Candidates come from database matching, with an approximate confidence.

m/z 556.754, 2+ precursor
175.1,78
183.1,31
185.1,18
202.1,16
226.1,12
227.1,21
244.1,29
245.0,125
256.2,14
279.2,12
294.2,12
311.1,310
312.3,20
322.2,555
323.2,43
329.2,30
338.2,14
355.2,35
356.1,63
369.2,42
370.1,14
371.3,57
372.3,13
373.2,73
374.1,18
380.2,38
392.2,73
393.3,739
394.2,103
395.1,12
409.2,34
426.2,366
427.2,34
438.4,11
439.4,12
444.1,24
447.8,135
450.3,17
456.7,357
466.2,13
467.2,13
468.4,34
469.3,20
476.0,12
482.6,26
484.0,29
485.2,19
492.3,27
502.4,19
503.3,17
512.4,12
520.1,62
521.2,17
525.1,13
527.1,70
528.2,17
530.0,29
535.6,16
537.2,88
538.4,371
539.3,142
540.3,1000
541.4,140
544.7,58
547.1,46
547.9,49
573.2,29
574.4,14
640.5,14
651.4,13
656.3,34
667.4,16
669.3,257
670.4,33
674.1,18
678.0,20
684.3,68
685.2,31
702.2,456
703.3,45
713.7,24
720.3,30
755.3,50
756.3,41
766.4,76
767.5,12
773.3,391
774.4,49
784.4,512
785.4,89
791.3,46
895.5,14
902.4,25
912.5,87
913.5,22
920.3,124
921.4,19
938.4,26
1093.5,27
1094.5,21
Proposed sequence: EAQDEFAFR
Confidence: 0.99
Competing matches: none
PTMs: none | Formula: C49H69N13O17 | Order not shown by the fragments: none
Annotation:
- 175.1: y1+
- 322.2: y2+
- 393.3: y3+
- 540.3: y4+
- 669.3: y5+
- 784.4: y6+
- 912.5: y7+
- 456.7: y7++
- 492.3: y8++
- 329.2: b3+
- 444.1: b4+
- 573.2: b5+
- 720.3: b6+
- 791.3: b7+
- 938.4: b8+
- 766.4: y6-H2O+
- 447.8: y7-H2O++
- 183.1: b2-H2O+
- 311.1: b3-H2O+
- 426.2: b4-H2O+
- 702.2: b6-H2O+
- 773.3: b7-H2O+
- 920.3: b8-H2O+
- 547.9: precursor-H2O++
- 394.2: y3+ iso1
- 541.4: y4+ iso1
- 670.4: y5+ iso1
- 767.5: y6-H2O+ iso1
- 785.4: y6+ iso1
- 913.5: y7+ iso1

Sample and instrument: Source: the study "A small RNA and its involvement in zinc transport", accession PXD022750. The material is from Haloferax volcanii. Experimental condition: strain: H66; genotype: wild type; material: cells; extract: cytosolic fraction; medium: Hv-Ca medium with uracil; time: exponential phase (OD650 0.6-0.74). Proteins were proteolysed with trypsin. Fragmentation by CID; spectra measured on LTQ Orbitrap Velos. Expect fragment mass errors of up to 0.5 m/z.